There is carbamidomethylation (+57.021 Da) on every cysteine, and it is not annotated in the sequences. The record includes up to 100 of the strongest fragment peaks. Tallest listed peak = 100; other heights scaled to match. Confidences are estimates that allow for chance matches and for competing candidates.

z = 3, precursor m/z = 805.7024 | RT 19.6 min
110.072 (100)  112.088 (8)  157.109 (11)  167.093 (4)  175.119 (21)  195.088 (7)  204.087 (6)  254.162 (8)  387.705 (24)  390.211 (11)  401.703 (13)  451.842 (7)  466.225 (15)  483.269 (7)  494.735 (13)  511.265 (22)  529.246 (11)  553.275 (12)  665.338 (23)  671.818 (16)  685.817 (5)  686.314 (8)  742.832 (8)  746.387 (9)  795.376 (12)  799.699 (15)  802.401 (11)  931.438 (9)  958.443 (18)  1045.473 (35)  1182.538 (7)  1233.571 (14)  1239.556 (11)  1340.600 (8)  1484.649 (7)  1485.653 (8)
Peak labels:
110.072 H immonium
112.088 R-NH3 immonium
157.109 y1-H2O
167.093 internal-GH-CO
175.119 y1
195.088 internal-GH
254.162 b2
390.211 y3
401.703 b8(2+)
466.225 b9(2+)
483.269 a5
494.735 b10(2+)
511.265 b5
529.246 b11-H2O(2+)
553.275 y4
665.338 b7
685.817 b14(2+)
686.314 b14(2+) isotope
742.832 y13(2+)
795.376 y6
799.699 precursor-H2O(3+)
802.401 b8
931.438 b9
958.443 y7
1045.473 y8
1182.538 y9
1233.571 b13
1239.556 y10
1340.600 y11
1484.649 y13
1485.653 y13 isotope
Match: RPGAEPGHEGSTGHSYNQYSQR 99%
Precursor mass error: +4.4 ppm
Measured neutral mass: 2414.085 Da

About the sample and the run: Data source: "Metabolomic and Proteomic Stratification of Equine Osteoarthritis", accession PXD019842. Species sampled: Equus caballus. Sample details: material: synovial fluid; extract: native (no depletion). Digestion was done with trypsin. The measurements were made on Q Exactive.